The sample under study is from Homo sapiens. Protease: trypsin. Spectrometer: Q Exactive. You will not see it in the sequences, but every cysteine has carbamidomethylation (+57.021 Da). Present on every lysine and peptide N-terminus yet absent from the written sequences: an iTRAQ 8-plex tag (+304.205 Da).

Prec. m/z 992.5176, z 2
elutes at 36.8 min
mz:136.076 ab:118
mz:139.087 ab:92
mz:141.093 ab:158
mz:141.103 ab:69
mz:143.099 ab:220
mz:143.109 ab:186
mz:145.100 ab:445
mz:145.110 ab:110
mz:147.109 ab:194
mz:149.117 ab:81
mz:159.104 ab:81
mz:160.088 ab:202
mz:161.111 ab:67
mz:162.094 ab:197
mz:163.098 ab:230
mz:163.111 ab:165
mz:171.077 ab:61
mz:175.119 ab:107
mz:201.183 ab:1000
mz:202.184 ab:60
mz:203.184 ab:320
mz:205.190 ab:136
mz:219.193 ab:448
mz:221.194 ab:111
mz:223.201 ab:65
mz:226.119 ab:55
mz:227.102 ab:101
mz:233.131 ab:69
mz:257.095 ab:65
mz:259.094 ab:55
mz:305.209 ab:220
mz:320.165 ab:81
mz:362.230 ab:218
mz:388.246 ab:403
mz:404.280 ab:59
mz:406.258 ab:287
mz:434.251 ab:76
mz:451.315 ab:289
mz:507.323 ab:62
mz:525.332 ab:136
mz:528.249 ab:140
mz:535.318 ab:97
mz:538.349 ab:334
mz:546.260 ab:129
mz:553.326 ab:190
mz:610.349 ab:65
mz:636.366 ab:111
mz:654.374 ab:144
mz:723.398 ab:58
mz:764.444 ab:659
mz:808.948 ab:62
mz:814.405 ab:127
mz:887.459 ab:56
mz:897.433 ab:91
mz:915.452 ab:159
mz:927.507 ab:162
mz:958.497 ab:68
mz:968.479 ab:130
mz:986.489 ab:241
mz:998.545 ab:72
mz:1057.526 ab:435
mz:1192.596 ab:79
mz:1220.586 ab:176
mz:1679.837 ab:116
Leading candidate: TFTCTAAYPESK [confident, 99%]
Modified residues: only the fixed ones
Molecular formula: C74[13C]14H138N20[15N]2O27S
Precursor error: -1.3 ppm
Bonds covered: 10 of 11
Species: Homo sapiens
Precursor neutral mass: 1983.021 Da
Stretches of unproven order: P9-E10
Annotation: imm. Y 136.076, cleaved tag 305.209, b1 406.258, y1 451.315, a2 525.332, b2-18 535.318, y2 538.349, b2 553.326, b3-18 636.366, b3 654.374, y4 764.444, b4 814.405, a5 887.459, b5-18 897.433, b5 915.452, y5 927.507, a6 958.497, b6-18 968.479, b6 986.489, y6 998.545, b7 1057.526, a8 1192.596, b8 1220.586